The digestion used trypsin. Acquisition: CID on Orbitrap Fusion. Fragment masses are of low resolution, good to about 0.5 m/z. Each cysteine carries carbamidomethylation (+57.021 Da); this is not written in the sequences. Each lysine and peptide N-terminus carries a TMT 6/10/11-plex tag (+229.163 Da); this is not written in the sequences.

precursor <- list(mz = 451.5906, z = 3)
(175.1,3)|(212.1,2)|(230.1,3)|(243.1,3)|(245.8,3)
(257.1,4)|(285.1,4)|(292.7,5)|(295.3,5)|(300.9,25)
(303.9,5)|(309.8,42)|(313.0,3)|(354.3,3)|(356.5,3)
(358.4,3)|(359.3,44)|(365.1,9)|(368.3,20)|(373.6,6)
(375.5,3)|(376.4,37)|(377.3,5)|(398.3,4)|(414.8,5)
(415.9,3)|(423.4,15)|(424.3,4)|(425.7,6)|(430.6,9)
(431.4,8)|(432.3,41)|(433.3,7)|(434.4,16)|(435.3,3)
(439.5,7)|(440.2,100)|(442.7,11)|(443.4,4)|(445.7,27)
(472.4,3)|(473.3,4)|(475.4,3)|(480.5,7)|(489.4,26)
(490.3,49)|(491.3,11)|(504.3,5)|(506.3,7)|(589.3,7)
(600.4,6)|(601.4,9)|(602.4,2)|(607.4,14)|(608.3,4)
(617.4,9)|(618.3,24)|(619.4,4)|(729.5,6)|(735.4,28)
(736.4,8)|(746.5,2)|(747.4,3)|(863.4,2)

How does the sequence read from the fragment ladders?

The precursor appears at m/z 451.5906 with charge 3+; its neutral mass is 1351.750 Da.

Beginning at water plus a proton (19.018), read the y ions from the C-terminus:
y1 376.4: +357.4 = K(+229.16)
y2 490.3: +113.9 = N
y3 618.3: +128.0 = Q
y4 746.5: +128.2 = Q
Last y -> MH+ (whole peptide): 606.3 = a gap, left open

For the b series, read from the N-terminus and start from a proton (1.007):
b2 506.3: +505.3 = a gap, perhaps E + F, or E + M(+15.99), or L/I + Y, after taking off the terminal +229.16
b3 607.4: +101.1 = T
b4 735.4: +128.0 = Q
b5 863.4: +128.0 = Q
Beyond the last b ion, up to the whole peptide (MH+, less water): 471.3 = a gap, perhaps K(+229.16) + N

Result: [gap 505.3]TQQNK, incomplete where a mass is shown.

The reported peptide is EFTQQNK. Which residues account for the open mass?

505.3 Da is (+229.16)-EF, whose residues add up to 505.274.
Its calculated mass is 1351.750 Da, and the precursor gives 1351.750.

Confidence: 99%
Identified fragments:
- 376.4: y1
- 490.3: y2
- 618.3: y3
- 309.8: y3++
- 746.5: y4
- 506.3: b2
- 607.4: b3
- 735.4: b4
- 368.3: b4++
- 863.4: b5
- 432.3: b5++
- 473.3: y2-NH3
- 600.4: y3-H2O
- 601.4: y3-NH3
- 589.3: b3-H2O
- 423.4: b5-H2O++
- 359.3: b1 or b4-H2O++
- 445.7: precursor-H2O+++
- 377.3: y1 13C
- 491.3: y2 13C
- 602.4: y3-NH3 13C
- 608.3: b3 13C
- 619.4: y3 13C
- 736.4: b4 13C